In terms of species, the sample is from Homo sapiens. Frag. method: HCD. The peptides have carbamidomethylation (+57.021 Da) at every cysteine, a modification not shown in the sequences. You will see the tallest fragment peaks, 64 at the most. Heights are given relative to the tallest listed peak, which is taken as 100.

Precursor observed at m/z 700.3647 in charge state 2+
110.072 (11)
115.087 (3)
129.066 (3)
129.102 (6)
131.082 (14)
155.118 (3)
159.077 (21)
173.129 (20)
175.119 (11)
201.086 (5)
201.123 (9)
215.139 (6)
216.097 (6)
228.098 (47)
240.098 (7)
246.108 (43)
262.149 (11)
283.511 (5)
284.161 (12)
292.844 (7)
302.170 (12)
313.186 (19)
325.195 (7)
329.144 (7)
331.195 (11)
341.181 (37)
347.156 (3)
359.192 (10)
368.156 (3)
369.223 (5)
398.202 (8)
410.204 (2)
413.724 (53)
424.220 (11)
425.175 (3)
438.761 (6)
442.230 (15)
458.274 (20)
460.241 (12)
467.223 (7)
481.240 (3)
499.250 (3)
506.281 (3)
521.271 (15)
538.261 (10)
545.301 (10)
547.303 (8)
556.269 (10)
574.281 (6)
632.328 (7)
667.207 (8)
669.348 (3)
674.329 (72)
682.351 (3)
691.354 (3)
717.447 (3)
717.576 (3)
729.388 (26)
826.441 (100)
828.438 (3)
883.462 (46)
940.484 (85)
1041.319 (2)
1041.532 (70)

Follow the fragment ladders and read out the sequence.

The precursor is at m/z 700.3647, its charge is 2+, and its neutral mass is 1398.715 Da.

y ladder as read from the C-terminus, with water plus a proton (19.018) as the base:
y1 175.119: +156.101 = R
y2 262.149: +87.030 = S
y4 458.274: +196.125 = a gap that fits P + V (order open)
y5 545.301: +87.027 = S
y7 729.388: +184.087 = a gap that fits P + S (order open)
y8 826.441: +97.053 = P
y9 883.462: +57.021 = G
y10 940.484: +57.022 = G
y11 1041.532: +101.048 = T
Subtracting the last y ion from MH+: 358.19 = a gap, not read here

Take a proton (1.007) as the start and read the b series from the N-terminus:
b2 159.077: +158.070 = a gap that fits A + S, or G + T (order open)
b3 246.108: +87.031 = S
b4 359.192: +113.084 = L/I
b5 460.241: +101.049 = T
b(n) 574.281: +114.040 = a gap consistent with N, or G + G

That gives [158.070]SLTGGP[184.087]S[196.125]SR; these steps do not settle the rest. Any L could be I.

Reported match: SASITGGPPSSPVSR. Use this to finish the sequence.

158.070 = SA (calculated 158.069)
184.087 = PS (calculated 184.085)
196.125 = PV (calculated 196.121)
Total: 1398.710 Da calculated, 1398.715 Da from the precursor.

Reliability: 99%
Assignments:
| m/z | ion |
|---|---|
| 826.441 | y8 |
| 940.484 | y10 |
| 1041.532 | y11 |
| 413.724 | y8++ |
| 228.098 | b3-H2O |
| 883.462 | y9 |
| 246.108 | b3 |
| 341.181 | b4-H2O |
| 729.388 | y7 |
| 159.077 | b2 |
| 458.274 | y4 |
| 173.129 | int. SI-CO |
| 521.271 | y11++ |
| 442.230 | y9++ |
| 131.082 | a2 |
| 284.161 | int. SPV |
| 302.170 | int. SIT |
| 460.241 | b5 |
| 175.119 | y1 |
| 262.149 | y2 |
| 331.195 | a4 |
| 545.301 | y5 |
| 556.269 | b7-H2O |
| 359.192 | b4 |
| 201.123 | int. SI |
| 574.281 | b7 |
| 215.139 | int. IT |
| 216.097 | int. TGG |
| 691.354 | p-H2O++ |
| 499.250 | b6-H2O |